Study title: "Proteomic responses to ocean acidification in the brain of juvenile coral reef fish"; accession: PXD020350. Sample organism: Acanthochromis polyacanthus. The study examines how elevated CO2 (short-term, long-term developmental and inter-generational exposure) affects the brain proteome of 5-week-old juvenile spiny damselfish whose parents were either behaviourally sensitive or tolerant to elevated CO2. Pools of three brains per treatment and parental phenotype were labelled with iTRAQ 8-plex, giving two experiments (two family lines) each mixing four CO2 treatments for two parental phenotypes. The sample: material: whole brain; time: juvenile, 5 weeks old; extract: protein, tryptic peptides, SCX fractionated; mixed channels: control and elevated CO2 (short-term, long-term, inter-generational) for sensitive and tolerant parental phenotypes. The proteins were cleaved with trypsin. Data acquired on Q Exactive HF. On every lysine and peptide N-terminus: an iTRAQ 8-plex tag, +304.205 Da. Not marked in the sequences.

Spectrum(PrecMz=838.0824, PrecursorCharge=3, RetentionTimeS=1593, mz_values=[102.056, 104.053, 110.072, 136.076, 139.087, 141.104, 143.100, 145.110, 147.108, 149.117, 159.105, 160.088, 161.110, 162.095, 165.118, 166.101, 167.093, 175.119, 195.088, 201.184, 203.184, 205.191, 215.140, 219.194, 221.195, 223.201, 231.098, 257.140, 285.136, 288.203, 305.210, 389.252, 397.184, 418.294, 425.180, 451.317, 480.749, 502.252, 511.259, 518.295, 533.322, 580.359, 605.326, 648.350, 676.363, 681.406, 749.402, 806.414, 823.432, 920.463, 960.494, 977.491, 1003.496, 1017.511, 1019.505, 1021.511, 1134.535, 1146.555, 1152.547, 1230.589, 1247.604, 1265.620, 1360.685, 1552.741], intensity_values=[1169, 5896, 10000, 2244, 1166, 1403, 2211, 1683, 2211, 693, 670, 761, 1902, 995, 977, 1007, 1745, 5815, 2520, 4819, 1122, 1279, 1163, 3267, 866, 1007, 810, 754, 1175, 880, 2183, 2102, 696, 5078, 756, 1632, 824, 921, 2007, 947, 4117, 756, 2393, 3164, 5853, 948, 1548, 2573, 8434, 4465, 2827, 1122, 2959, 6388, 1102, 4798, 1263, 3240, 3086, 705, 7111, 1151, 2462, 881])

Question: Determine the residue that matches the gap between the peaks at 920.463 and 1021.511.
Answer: Gap: 101.048 | Match: threonine (T) | Residue mass: 101.048

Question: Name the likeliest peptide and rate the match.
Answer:
  LDDTGNTMITEGHFASETIR: secure, 99%

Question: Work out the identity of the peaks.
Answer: 102.056 (Imm-E); 104.053 (Imm-M); 110.072 (Imm-H); 167.093 (internal GH-CO); 175.119 (y1); 195.088 (internal GH); 215.140 (internal IT); 231.098 (internal TE); 257.140 (internal HF-CO); 285.136 (internal HF); 288.203 (y2); 389.252 (y3); 418.294 (b1); 425.180 (internal TEGH); 480.749 (y8(2+)); 518.295 (y4); 533.322 (b2); 605.326 (y5); 648.350 (b3); 676.363 (y6); 749.402 (b4); 806.414 (b5); 823.432 (y7); 920.463 (b6); 960.494 (y8); 1003.496 (b7-H2O); 1017.511 (y9); 1021.511 (b7); 1134.535 (b8-H2O); 1146.555 (y10); 1152.547 (b8); 1247.604 (y11); 1360.685 (y12); 1552.741 (b12)